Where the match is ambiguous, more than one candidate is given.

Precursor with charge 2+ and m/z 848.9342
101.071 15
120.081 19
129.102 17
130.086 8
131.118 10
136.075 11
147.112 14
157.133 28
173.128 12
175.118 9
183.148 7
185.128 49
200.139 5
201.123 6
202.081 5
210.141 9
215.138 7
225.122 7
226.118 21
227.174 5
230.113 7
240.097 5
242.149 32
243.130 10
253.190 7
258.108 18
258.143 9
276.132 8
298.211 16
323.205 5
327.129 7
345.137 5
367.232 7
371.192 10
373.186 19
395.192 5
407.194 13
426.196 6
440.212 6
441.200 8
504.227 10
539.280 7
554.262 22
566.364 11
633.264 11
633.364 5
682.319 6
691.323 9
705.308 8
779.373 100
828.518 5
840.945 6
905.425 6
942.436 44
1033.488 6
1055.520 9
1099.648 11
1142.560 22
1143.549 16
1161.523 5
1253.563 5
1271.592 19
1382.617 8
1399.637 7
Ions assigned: 101.071 is imm Q, 120.081 is imm F, 129.102 is y1-H2O+, 130.086 is y1-NH3+, 136.075 is imm Y, 147.112 is y1+, 157.133 is a2+, 173.128 is int(SI-CO), 185.128 is b2+, 201.123 is int(SI), 226.118 is int(PQ), 227.174 is int(LI), 230.113 is int(QE-CO), 240.097 is int(QE-H2O), 242.149 is int(IQ), 258.108 is int(QE), 258.143 is y2-H2O+, 276.132 is int(QF), 298.211 is b3+, 327.129 is int(QES-H2O), 345.137 is int(QES), 371.192 is int(IQE), 373.186 is int(PQF), 407.194 is y3+, 504.227 is int(PQFM), 554.262 is y4+, 633.264 is int(PQFME), 682.319 is y5+, 691.323 is y11-H2O++, 779.373 is y6+, 942.436 is y7+, 1055.520 is y8+, 1142.560 is y9+, 1271.592 is y10+, 1382.617 is y11-NH3+
Top candidate: ALIQESIYPQFMEK
P(correct): 99%
Could also be: -
PTMs: none
Formula: C78H121N17O23S
Error: -0.2 ppm
Order not fixed by the main ion series: A1-L2, M12-E13

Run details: The peptides result from digestion with trypsin. Acquisition instrument: Q Exactive HF.